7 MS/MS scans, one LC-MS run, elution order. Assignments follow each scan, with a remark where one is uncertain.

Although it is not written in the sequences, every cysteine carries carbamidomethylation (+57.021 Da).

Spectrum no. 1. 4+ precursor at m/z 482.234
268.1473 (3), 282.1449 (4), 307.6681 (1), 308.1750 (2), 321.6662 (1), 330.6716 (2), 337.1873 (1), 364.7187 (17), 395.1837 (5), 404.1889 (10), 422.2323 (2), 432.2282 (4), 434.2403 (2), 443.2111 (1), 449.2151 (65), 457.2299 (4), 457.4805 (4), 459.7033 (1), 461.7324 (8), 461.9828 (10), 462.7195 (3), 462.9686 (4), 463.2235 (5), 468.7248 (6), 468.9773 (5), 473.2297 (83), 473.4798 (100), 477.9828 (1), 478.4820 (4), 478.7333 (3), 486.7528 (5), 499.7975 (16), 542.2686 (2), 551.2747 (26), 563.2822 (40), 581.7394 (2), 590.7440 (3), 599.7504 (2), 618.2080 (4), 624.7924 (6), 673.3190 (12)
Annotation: 308.1750 y5++ | 364.7187 y6++ +L | 422.2323 y7++ +D | 486.7528 y8++ +E | 551.2747 y9++ +E | 624.7924 y10++ +M(+15.99) | 673.3190 y11++ +P | 449.2151 y11+++ | 599.7504 b10++ | 542.2686 y9-H2O++ | 337.1873 b3-H2O | 434.2403 b4-H2O | 563.2822 b5-H2O | 282.1449 b5-H2O++ | 330.6716 b6-H2O++ | 404.1889 b7-H2O++ | 590.7440 b10-H2O++ | 477.9828 precursor-NH3++++ | 618.2080 int. PM(+15.99)EED
Peptide: EPKPEPM(+15.99)EEDLPENKK
Assignment confidence: 90%
Modified residues: oxidation on M7 | Formula: C82H132N20O31S | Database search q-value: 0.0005

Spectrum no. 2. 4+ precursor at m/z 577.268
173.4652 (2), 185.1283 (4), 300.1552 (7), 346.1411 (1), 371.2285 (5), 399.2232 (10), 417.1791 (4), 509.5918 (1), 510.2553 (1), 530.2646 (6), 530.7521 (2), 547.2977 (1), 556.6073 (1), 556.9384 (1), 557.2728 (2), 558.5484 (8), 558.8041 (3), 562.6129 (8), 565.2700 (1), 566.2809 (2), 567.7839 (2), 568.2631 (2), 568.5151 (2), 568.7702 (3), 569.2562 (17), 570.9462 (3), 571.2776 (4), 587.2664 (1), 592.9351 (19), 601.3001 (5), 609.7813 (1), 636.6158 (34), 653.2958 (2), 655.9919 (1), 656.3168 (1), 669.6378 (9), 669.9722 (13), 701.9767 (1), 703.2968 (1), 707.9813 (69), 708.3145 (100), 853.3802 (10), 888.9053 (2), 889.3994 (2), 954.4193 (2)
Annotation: 530.7521 y9++ | 609.7813 y11++ +SA | 653.2958 y12++ +S | 853.3802 y16++ | 569.2562 y16+++ | 888.9053 y17++ +A | 592.9351 y17+++ | 954.4193 y18++ +M | 636.6158 y18+++ | 669.6378 y19+++ +V | 707.9813 y20+++ +D | 185.1283 b2 +AI | 300.1552 b3 +D | 399.2232 b4 +V | 530.2646 b5 +M | 601.3001 b6 +A | 371.2285 a4 | 346.1411 int. DVM | 417.1791 int. DVMA | 669.9722 y19+++ iso1 | 708.3145 y20+++ iso1 | 889.3994 y17++ iso1
Peptide: AIDVMAPSSESSAPSHSM(+15.99)SSRR
Assignment confidence: 90%
Modified residues: oxidation on M18 | Formula: C91H152N30O36S2 | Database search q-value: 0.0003

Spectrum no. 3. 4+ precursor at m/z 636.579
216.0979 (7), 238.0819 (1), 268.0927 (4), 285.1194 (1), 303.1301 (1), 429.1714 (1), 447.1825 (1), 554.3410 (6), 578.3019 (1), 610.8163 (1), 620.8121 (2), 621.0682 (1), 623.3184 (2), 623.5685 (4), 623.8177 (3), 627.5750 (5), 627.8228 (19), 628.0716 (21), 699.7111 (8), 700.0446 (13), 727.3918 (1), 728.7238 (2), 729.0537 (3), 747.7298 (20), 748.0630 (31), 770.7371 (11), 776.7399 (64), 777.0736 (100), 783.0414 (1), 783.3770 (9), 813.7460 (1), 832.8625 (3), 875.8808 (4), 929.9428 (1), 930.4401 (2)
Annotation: 554.3410 y5 | 727.3918 y13++ | 699.7111 y18+++ | 728.7238 y19+++ +S | 747.7298 y20+++ +G | 776.7399 y21+++ +S | 216.0979 b2 +SQ | 303.1301 b3 +S | 447.1825 b5 +GS | 285.1194 b3-H2O | 429.1714 b5-H2O | 929.9428 b17-H2O++ | 700.0446 y18+++ iso1 | 729.0537 y19+++ iso1 | 748.0630 y20+++ iso1 | 777.0736 y21+++ iso1 | 930.4401 b17-H2O++ iso1
Peptide: SQSGSPVRYQQETNVSQLPGRPK
Assignment confidence: 90%
Modified residues: none | Formula: C107H175N35O37 | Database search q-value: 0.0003

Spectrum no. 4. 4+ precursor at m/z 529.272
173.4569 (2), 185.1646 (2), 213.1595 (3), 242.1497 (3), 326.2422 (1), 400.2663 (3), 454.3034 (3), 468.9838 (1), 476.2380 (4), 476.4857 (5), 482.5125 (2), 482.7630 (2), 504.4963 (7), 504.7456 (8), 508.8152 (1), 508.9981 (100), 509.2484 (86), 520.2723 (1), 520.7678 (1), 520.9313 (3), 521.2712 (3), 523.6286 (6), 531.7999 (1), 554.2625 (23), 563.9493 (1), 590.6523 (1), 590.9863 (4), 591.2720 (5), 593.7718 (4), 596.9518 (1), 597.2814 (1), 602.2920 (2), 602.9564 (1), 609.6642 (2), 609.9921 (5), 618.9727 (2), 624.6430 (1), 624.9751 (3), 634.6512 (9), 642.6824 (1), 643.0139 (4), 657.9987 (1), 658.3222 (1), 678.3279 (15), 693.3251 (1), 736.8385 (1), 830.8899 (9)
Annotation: 830.8899 y14++ | 554.2625 y14+++ | 596.9518 y15+++ +Q | 634.6512 y16+++ +L | 476.2380 y16++++ | 213.1595 b2 +LV | 326.2422 b3 +L | 454.3034 b4 +Q | 185.1646 a2 | 476.4857 y16++++ iso1 | 597.2814 y15+++ iso1
Peptide: LVLQPPSNM(+15.99)HETLDGYRK
Assignment confidence: 60%

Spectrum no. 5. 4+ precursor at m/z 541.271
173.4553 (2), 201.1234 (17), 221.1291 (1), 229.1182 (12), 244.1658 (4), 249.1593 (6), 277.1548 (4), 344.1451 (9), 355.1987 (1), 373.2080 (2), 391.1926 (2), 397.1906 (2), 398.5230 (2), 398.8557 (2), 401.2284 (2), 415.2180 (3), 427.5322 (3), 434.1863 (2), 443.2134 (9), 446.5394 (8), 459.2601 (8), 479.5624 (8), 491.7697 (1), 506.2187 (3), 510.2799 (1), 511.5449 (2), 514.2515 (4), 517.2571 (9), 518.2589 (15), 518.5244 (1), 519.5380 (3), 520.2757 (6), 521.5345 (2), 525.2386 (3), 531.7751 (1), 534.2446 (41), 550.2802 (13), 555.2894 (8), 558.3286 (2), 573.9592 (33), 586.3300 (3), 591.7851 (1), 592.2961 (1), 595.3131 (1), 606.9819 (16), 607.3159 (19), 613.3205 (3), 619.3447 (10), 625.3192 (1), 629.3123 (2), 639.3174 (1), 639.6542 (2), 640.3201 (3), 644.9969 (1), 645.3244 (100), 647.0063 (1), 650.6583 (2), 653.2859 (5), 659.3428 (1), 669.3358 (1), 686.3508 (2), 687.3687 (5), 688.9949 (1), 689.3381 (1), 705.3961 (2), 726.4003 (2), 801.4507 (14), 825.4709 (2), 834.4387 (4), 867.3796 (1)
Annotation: 398.5230 y9+++ | 427.5322 y10+++ +S | 446.5394 y11+++ +G | 479.5624 y12+++ +V | 517.2571 y13+++ +L | 550.2802 y14+++ +V | 573.9592 y15+++ +A | 606.9819 y16+++ +V | 645.3244 y17+++ +D | 229.1182 b2 +DL | 344.1451 b3 +D | 443.2134 b4 +V | 514.2515 b5 +A | 613.3205 b6 +V | 726.4003 b7 +L | 825.4709 b8 +V | 595.3131 b6-H2O | 201.1234 a2 | 415.2180 a4 | 398.8557 y9+++ iso1 | 607.3159 y16+++ iso1
Peptide: DLDVAVLVGSM(+15.99)PRREGM(+15.99)ER
Assignment confidence: 98%
Modified residues: oxidation on M11 and oxidation on M17 | Formula: C88H152N28O31S2 | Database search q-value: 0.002

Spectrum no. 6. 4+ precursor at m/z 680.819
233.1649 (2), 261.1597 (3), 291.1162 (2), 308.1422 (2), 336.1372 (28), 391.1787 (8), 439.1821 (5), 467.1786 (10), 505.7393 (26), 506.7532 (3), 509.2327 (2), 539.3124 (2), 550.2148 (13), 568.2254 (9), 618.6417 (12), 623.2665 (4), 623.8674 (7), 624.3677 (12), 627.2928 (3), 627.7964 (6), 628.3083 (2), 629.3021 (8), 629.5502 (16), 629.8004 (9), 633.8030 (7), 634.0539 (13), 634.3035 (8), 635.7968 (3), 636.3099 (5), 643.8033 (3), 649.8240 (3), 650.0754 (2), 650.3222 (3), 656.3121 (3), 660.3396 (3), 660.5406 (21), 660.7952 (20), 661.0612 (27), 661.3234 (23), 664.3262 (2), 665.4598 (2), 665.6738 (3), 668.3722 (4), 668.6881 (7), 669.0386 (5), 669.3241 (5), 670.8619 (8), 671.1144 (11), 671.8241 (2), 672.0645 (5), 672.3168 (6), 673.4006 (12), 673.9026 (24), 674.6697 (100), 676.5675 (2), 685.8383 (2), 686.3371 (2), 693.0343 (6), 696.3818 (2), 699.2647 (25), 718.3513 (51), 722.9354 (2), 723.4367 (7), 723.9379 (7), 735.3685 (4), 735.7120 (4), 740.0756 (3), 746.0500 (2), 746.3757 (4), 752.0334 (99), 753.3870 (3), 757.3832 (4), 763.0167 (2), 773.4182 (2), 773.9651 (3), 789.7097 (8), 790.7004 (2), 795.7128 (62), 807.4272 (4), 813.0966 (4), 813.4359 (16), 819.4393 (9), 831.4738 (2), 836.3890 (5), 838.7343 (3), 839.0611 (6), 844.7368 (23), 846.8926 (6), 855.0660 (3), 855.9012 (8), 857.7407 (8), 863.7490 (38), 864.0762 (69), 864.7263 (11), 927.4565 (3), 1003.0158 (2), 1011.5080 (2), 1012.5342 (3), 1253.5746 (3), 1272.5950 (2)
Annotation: 753.3870 y7 | 505.7393 y9++ +PC | 757.3832 y13++ | 927.4565 y16++ +PQD | 618.6417 y16+++ | 1011.5080 y18++ +PA | 674.6697 y18+++ | 718.3513 y19+++ +M | 752.0334 y20+++ +T | 795.7128 y21+++ +M | 844.7368 y22+++ +F | 633.8030 y22++++ | 863.7490 y23+++ +G | 336.1372 b3 +MGF | 467.1786 b4 +M | 568.2254 b5 +T | 699.2647 b6 +M | 855.9012 b15++ | 550.2148 b5-H2O | 846.8926 b15-H2O++ | 308.1422 a3 | 439.1821 a4 | 676.5675 precursor-NH3++++ | 509.2327 int. PAPQD | 634.0539 y22++++ iso1 | 634.3035 y22++++ iso2 | 864.0762 y23+++ iso1
Peptide: MGFMTMPAPQDRLPHPCSSGFTVR
Assignment confidence: 90%
Modified residues: only the fixed ones | Formula: C117H182N34O33S4 | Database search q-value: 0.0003

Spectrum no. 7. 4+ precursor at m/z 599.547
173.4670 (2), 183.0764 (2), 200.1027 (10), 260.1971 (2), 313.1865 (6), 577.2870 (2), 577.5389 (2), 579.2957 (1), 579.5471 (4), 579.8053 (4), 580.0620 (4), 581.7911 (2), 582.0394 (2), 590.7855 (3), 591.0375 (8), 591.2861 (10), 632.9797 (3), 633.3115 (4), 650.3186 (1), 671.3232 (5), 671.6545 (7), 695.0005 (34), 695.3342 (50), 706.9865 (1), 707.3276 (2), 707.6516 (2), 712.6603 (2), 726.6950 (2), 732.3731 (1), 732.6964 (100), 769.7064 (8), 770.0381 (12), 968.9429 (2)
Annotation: 260.1971 y2 +LK | 632.9797 y15+++ | 671.3232 y16+++ +D | 695.0005 y17+++ +A | 732.6964 y18+++ +L | 581.7911 y19++++ +Q | 200.1027 b2 +AQ | 313.1865 b3 +L | 712.6603 b18+++ | 183.0764 b2-NH3 | 582.0394 y19++++ iso1 | 633.3115 y15+++ iso1 | 671.6545 y16+++ iso1 | 695.3342 y17+++ iso1
Peptide: AQLADSFHLQQFFRDSDELK
Assignment confidence: 90%
Modified residues: none | Formula: C107H159N29O34 | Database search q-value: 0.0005

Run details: The sample analysed here came from Mus musculus. The peptides come from proteins digested with trypsin. Recorded with CID fragmentation (instrument: LTQ Orbitrap Elite).